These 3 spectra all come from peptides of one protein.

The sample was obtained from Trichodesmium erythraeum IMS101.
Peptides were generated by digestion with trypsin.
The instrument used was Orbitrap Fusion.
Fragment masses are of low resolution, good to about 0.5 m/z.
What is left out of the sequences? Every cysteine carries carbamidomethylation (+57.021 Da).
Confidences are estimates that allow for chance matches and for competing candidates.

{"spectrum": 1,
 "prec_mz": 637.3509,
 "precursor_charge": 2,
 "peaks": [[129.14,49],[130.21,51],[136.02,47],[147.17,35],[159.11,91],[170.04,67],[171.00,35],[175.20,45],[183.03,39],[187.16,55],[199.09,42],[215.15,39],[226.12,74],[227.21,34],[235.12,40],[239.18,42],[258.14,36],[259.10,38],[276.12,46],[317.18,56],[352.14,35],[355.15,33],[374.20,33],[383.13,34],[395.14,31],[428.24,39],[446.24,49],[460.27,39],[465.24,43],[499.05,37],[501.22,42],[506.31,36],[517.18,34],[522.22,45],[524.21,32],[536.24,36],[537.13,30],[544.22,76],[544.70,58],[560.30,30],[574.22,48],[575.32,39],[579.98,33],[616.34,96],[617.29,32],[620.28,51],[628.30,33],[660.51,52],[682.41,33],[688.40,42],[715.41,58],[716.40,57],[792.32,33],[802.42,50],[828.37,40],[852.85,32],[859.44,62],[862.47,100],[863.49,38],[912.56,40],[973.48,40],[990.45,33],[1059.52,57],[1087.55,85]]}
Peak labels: y1 +K 147.17, y3 +GL 317.18, y4 +E 446.24, y6 +GL 616.34, y7 +V 715.41, y8 +F 862.47, y9 +Q 990.45, y10 +P 1087.55, b7 828.37, b3-NH3 395.14, p-H2O^2+ 628.30, y6 M+1 617.29, y8 M+1 863.49
Peptide: WPQFVGLEGLK, probability 99%

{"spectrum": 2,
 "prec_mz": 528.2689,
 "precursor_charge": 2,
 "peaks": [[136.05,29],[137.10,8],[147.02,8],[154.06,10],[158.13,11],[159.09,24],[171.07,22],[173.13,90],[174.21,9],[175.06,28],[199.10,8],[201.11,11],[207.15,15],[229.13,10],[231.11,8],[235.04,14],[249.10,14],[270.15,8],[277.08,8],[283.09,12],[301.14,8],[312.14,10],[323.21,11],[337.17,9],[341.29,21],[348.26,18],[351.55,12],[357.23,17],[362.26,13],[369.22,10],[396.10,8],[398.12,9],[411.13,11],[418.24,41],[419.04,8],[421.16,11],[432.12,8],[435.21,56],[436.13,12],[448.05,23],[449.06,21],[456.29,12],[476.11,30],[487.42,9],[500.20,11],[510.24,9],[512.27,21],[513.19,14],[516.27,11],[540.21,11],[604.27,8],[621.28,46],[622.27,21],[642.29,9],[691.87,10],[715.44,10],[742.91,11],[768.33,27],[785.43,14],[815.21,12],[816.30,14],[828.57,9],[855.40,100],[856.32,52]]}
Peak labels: y1 +R 175.06, y4 +WPY 621.28, y5 +F 768.33, y6 +S 855.40, b2 +SI 201.11, y3-NH3 418.24, b3-H2O 270.15, a2 173.13, y3 or b4 435.21, Y immonium 136.05, W immonium 159.09, y3-NH3 M+1 419.04, y4 M+1 622.27, y6 M+1 856.32
Peptide: SISFWPYR, probability 99%

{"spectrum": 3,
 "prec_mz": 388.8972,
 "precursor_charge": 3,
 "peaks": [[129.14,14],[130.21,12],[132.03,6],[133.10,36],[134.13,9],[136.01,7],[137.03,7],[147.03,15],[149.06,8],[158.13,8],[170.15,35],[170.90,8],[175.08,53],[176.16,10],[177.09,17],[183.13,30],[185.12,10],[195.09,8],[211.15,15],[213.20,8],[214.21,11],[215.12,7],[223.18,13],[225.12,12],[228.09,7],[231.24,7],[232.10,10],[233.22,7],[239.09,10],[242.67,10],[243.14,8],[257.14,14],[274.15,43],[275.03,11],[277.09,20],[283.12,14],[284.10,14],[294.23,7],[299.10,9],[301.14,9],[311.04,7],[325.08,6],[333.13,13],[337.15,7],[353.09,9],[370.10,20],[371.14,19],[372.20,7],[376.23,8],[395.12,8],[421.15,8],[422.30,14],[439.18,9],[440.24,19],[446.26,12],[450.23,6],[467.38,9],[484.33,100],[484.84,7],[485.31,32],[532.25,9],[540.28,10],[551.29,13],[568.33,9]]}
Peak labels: y1 +R 175.08, y2 +V 274.15, y4 +PL 484.33, y4^2+ 242.67, y5^2+ +I 299.10, b3 +KYF 439.18, b4 +E 568.33, b7^2+ +IPL 446.26, b3-H2O 421.15, Y immonium 136.01
Peptide: KYFEIPLVR, probability 99%

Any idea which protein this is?
L-lysine 2,3-aminomutase (Tery_4391, Q10WJ5).

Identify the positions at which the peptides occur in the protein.
WPQFVGLEGLK (159-169), SISFWPYR (230-237), KYFEIPLVR (336-344).

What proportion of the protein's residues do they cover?
They account for 28 of the protein's 445 residues (6%).